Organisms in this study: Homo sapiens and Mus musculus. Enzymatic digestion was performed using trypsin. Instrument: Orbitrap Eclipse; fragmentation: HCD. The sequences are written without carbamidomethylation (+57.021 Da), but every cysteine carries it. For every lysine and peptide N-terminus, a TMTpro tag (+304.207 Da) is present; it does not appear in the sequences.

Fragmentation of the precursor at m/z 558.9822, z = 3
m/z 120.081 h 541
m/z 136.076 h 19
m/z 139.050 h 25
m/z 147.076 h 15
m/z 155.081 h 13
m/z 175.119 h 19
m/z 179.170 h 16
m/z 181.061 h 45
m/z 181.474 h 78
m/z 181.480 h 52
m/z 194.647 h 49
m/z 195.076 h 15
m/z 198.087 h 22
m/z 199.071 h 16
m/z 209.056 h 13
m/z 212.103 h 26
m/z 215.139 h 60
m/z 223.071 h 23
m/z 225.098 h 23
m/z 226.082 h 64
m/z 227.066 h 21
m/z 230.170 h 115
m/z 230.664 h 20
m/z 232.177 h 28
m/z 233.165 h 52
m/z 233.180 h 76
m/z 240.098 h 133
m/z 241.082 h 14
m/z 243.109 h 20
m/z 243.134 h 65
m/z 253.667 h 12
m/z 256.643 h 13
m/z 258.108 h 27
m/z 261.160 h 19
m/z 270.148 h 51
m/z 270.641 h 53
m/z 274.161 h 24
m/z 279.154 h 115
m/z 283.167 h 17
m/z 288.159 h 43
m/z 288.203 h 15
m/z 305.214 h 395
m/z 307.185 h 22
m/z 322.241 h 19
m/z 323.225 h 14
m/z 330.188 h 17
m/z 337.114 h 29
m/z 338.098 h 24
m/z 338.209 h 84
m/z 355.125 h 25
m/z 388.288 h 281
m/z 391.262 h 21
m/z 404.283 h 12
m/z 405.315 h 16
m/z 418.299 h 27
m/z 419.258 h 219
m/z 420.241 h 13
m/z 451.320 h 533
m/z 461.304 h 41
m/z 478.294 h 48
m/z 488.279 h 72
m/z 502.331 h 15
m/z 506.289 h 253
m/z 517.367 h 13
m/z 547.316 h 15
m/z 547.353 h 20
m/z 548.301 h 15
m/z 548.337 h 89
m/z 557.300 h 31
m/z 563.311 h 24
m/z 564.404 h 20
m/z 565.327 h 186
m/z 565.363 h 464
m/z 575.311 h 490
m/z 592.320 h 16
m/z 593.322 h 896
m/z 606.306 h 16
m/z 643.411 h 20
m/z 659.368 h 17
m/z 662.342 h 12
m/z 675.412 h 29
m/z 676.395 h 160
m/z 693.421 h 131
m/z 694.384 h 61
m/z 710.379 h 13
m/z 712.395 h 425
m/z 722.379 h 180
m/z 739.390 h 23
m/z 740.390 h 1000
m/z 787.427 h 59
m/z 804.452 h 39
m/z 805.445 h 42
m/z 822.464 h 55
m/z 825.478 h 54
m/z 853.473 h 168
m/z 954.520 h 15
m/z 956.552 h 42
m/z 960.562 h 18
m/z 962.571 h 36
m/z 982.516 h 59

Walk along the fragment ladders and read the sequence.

The neutral mass of the precursor (m/z 558.9822, 3+) is 1673.925 Da.

From the C-terminus, the y series, with water plus one proton (19.018) as its origin:
y1 451.320: +432.302 = K(+304.21)
y2 565.363: +114.043 = N
y3 693.421: +128.058 = Q
y4 822.464: +129.043 = E
Interval from the last y ion to the full peptide (MH+): 852.47 = a stretch that the mass alone does not identify

b ladder from the N-terminus, baseline proton = 1.007:
b1 419.258: +418.251 = N with the terminal +304.21
b2 506.289: +87.031 = S
b3 593.322: +87.033 = S
b4 740.390: +147.068 = F
b5 853.473: +113.083 = L/I
b6 982.516: +129.043 = E
Step from the last b ion to MH+ less water: 674.41 = a stretch that the mass alone does not identify

The peptide that matches is NSSFLEQNK, with a calculated mass of 1673.923 Da. The steps do not tell L from I, so the letters chosen there are not shown by the ladders.

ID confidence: 0.99
Fragment ions: {"imm F": 120.081, "int LE-28": 215.139, "int FL-28": 233.165, "int EQ-18": 240.098, "int QN": 243.109, "int LE": 243.134, "int EQ": 258.108, "int FL": 261.160, "whole tag": 305.214, "a1": 391.262, "b1": 419.258, "y1": 451.320, "a2": 478.294, "b2-18": 488.279, "b2": 506.289, "y2-18": 547.353, "y2-17": 548.337, "a3": 565.327, "y2": 565.363, "b3-18": 575.311, "b3": 593.322, "y3-18": 675.412, "y3-17": 676.395, "y3": 693.421, "a4": 712.395, "b4-18": 722.379, "b4": 740.390, "y4-18": 804.452, "y4-17": 805.445, "y4": 822.464, "a5": 825.478, "b5": 853.473, "a6": 954.520, "b6": 982.516}